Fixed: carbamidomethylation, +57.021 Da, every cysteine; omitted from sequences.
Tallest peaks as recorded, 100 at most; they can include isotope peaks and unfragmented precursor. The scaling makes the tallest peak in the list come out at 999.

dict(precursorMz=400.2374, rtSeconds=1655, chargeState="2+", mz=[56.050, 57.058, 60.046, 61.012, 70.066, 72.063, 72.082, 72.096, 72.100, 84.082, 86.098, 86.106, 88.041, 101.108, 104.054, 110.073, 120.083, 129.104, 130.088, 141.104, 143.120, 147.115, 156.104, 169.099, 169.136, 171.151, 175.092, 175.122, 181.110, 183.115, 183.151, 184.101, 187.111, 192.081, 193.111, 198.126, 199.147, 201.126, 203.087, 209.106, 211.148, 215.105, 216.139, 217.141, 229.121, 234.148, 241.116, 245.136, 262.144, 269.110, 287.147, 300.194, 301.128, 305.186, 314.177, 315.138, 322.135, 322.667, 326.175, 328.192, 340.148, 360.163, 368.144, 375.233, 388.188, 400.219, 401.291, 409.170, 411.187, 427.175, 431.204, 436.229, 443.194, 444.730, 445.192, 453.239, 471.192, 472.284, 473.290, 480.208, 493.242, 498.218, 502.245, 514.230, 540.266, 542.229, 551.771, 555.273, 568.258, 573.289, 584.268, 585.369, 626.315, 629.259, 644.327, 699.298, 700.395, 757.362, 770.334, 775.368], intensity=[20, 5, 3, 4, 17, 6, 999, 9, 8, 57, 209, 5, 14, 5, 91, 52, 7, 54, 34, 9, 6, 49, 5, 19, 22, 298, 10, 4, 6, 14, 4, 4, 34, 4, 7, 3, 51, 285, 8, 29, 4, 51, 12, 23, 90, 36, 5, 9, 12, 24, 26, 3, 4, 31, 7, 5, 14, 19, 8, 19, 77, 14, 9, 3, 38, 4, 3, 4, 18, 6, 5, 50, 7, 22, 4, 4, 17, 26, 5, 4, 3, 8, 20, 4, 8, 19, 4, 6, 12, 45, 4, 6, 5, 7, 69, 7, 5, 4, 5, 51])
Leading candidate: unknown
Neutral mass: 798.460 Da

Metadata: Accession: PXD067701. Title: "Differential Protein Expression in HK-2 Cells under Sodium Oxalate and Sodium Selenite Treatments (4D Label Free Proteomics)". The sample under study is from Homo sapiens. Recorded for this sample: strain: HK-2; material: cells. Digest: trypsin. Instrument: Q Exactive (fragmentation by HCD).